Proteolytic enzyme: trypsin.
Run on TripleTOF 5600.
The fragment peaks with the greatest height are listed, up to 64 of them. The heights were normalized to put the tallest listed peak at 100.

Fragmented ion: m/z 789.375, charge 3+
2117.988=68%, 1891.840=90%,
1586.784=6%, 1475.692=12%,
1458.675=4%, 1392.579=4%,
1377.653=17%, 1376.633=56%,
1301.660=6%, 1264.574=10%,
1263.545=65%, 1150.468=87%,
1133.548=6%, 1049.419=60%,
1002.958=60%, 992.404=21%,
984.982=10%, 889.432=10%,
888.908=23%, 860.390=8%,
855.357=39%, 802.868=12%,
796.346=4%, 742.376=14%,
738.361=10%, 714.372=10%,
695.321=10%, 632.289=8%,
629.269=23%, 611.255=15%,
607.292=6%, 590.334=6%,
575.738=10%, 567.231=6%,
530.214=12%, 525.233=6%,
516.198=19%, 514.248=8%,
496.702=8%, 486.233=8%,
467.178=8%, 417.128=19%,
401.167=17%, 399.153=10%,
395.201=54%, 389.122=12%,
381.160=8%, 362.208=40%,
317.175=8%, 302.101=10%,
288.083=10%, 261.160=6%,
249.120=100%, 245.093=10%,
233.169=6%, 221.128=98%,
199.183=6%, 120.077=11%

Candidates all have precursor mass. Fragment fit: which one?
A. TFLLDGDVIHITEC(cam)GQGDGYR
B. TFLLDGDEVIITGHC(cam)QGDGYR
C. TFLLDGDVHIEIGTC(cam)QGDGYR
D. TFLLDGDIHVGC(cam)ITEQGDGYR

Option B.

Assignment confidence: near certain, 99%
Fragment assignments: 395.201 -> y_3; 695.321 -> y_6; 855.357 -> y_7; 992.404 -> y_8; 496.702 -> y_8++; 1049.419 -> y_9; 1150.468 -> y_10; 575.738 -> y_10++; 1263.545 -> y_11; 632.289 -> y_11++; 1376.633 -> y_12; 1475.692 -> y_13; 738.361 -> y_13++; 802.868 -> y_14++; 860.390 -> y_15++; 888.908 -> y_16++; 1891.840 -> y_17; 1002.958 -> y_18++; 2117.988 -> y_19; 249.120 -> b_2; 362.208 -> b_3; 567.231 -> y_10-NH3++; 1458.675 -> y_13-NH3; 221.128 -> a_2; 261.160 -> internal-FL; 288.083 -> internal-DGD; 302.101 -> internal-GDE; 401.167 -> internal-LDGD